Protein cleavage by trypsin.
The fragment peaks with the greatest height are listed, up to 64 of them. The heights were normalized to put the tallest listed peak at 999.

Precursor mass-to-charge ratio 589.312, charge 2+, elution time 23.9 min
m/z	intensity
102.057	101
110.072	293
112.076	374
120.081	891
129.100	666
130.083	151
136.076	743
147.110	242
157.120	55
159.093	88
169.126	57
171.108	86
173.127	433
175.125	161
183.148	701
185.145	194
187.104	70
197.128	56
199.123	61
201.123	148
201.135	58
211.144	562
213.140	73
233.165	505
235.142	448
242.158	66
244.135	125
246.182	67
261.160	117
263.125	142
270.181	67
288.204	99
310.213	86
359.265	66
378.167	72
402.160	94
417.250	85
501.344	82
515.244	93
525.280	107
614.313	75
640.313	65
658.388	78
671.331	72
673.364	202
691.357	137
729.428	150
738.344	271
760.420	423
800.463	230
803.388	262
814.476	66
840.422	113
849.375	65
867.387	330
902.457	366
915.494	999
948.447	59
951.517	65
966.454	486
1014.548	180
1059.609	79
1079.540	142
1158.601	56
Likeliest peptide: YVDAAQIEIR
How sure: near certain, 99%
Elemental formula: C52H84N14O17 | Matched intensity: 23% | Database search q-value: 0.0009 | Precursor neutral mass: 1176.609 Da | Order taken from the database: Q6-I7, I9-R10
Annotation:
ion	m/z
imm. Y	136.076
a2	235.142
y2	288.204
b3	378.167
y3	417.250
y5	658.388
y6	729.428
y7	800.463
y8	915.494
y9	1014.548